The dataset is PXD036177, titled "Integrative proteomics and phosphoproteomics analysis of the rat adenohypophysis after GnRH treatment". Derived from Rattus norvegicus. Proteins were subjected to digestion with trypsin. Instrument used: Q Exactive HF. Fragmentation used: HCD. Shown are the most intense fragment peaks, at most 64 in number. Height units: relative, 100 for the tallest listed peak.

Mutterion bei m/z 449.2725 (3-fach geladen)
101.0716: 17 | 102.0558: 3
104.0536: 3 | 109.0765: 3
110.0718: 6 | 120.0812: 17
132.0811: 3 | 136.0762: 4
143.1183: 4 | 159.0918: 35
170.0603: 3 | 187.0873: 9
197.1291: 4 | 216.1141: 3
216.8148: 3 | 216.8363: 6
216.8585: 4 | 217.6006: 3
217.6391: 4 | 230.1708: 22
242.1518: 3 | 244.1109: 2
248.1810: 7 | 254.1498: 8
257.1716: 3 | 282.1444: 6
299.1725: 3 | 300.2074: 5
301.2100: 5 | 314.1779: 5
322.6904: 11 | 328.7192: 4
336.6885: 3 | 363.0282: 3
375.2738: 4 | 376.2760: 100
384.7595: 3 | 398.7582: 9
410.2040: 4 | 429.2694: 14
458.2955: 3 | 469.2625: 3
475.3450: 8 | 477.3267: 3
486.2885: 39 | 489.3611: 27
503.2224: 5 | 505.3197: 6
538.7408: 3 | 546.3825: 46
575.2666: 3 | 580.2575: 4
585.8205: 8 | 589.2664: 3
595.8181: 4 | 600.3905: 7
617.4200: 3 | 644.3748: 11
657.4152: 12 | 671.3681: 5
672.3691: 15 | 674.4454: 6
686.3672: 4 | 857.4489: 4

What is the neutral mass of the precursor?
Multiplying (m/z − 1.00728) by 3 gives a neutral mass of 1344.796 Da.

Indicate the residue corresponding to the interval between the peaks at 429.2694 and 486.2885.
The match is glycine (G): gap 57.0191, residue mass 57.0215.

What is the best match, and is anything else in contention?
[TMT6plex]-AQGWQGLK[TMT6plex], probability 0.99

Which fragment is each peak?
101.0716 = immonium Q, 159.0918 = immonium W, 216.1141 = int(GW-CO), 230.1708 = whole tag, 244.1109 = int(GW), 299.1725 = int(QGL), 301.2100 = b1, 376.2760 = y1, 429.2694 = b2, 458.2955 = a3, 469.2625 = b3-NH3, 486.2885 = b3, 489.3611 = y2, 546.3825 = y3, 644.3748 = a4, 657.4152 = y4-NH3, 672.3691 = b4, 674.4454 = y4, 857.4489 = b6

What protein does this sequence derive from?
Peptidyl-prolyl cis-trans isomerase D (Ppid, Q6DGG0), residues 314 to 321 (other genes whose proteins hold it: 1).

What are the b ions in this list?
b1, b2, b3, b4 and b6.

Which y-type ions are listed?
y1, y2, y3 and y4.